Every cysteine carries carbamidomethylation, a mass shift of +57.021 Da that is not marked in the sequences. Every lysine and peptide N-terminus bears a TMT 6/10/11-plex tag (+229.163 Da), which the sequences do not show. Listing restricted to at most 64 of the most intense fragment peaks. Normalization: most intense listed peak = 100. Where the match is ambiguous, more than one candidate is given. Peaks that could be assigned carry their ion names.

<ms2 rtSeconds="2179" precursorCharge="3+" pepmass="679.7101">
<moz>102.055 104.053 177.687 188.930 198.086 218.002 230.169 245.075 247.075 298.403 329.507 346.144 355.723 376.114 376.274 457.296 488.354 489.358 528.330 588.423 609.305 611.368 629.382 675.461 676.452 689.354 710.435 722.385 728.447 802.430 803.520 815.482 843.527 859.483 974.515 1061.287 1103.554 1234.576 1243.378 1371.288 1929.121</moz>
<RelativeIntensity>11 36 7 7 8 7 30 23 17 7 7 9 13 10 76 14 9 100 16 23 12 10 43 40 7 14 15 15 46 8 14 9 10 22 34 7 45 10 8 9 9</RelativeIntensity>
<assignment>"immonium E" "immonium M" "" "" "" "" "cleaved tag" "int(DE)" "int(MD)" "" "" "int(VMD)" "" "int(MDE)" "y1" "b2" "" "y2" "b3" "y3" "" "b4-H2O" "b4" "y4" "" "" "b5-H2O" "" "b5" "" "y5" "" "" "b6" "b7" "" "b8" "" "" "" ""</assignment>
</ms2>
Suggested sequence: NLATVMDEMQSVLK
How sure: 99%
Also possible: none found
Modified residues: only the fixed ones; Formula: C82[13C]8H155N19[15N]2O27S2; Calculated monoisotopic mass: 2036.1052 Da; Mass error: +1.6 ppm; Bonds covered: 12 of 13; Source protein: Cell division cycle and apoptosis regulator protein 1 (CCAR1, A0A8V0ZTK7); Residues: 1130-1143; Measured neutral mass: 2036.108 Da; Order taken from the database: N1-L2

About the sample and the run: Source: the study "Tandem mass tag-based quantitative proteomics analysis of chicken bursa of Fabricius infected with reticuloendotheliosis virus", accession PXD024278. Organism(s): Gallus gallus. Sample details: strain: specific-pathogen-free chicken; material: bursa of Fabricius; fraction: 8. Protease used: trypsin. Spectra were acquired by HCD fragmentation; the instrument was Q Exactive Plus.